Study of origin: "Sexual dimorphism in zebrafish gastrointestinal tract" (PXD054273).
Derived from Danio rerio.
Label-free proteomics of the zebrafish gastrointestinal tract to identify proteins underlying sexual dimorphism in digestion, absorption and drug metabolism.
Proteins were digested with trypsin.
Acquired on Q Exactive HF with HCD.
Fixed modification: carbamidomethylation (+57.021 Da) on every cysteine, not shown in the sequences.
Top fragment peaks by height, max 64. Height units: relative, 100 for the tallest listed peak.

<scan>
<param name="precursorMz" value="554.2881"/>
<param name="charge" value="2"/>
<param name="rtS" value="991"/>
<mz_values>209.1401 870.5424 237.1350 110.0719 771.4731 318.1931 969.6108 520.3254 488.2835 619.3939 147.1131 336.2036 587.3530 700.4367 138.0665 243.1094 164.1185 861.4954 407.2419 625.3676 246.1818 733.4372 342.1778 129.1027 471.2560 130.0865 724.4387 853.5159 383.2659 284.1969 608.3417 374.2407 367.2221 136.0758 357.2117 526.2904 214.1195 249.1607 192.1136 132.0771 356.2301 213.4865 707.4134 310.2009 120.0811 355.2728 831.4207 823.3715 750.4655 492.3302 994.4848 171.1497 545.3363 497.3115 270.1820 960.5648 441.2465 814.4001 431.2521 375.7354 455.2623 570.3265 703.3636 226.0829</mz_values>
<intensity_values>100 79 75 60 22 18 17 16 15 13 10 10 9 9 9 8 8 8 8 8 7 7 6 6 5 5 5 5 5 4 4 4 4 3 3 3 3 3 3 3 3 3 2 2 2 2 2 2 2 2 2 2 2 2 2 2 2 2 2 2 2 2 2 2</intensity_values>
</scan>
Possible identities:
1. IYQNAEELK: highly likely
Mods: none | Monoisotopic mass: 1106.5608 Da | Source protein: Cytochrome P450 2AA12 (cyp2aa12, A0A0R4IQ46) | Order taken from the database: N4-L8
Ions assigned: y1-H2O = 129.1027 | y1-NH3 = 130.0865 | imm Y = 136.0758 | y1 = 147.1131 | a2 = 249.1607 | y6 = 703.3636 | y7-NH3 = 814.4001 | y7 = 831.4207 | y8 = 994.4848